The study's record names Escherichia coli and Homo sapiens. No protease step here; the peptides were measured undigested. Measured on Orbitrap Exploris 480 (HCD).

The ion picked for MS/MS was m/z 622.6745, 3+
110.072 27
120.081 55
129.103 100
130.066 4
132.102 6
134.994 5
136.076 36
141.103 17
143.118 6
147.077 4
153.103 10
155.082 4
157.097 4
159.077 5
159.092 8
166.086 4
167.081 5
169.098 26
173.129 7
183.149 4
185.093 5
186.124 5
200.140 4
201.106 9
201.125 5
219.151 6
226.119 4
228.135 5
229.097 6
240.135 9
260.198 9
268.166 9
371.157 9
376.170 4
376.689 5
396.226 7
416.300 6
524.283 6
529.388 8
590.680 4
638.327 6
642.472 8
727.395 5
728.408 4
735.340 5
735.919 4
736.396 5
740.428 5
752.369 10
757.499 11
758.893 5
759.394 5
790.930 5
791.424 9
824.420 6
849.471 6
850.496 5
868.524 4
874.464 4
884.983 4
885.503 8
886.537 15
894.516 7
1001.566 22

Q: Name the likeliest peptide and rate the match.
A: PAVQQNNLDEDLIRKL
Reliability: 99%

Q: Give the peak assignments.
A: y(1) 132.102 | a(2) 141.103 | b(2) 169.098 | y(3)-NH3^2 200.140 | y(2) 260.198 | b(3) 268.166 | b(4) 396.226 | y(3) 416.300 | b(5) 524.283 | y(4) 529.388 | b(6) 638.327 | y(5) 642.472 | y(12)-NH3^2 727.395 | b(7)-NH3 735.340 | b(7) 752.369 | y(6) 757.499 | y(13)-H2O^2 790.930 | y(13)-NH3^2 791.424 | y(14)^2 849.471 | y(7)-H2O 868.524 | y(15)^2 884.983 | y(7) 886.537 | y(8) 1001.566

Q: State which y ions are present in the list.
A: y1, y2, y3, y4, y5, y6, y7, y8, y14 and y15.

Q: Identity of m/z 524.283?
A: The peak at m/z 524.283 belongs to b(5), i.e. the first 5 residues (PAVQQ), charge 1+.

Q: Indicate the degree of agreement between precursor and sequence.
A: Theoretical m/z = 622.6742, thus error = +0.5 ppm.

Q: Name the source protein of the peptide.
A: Ubiquitin-like modifier-activating enzyme 1 (UBA1, P22314, Homo sapiens), residues 371 to 386.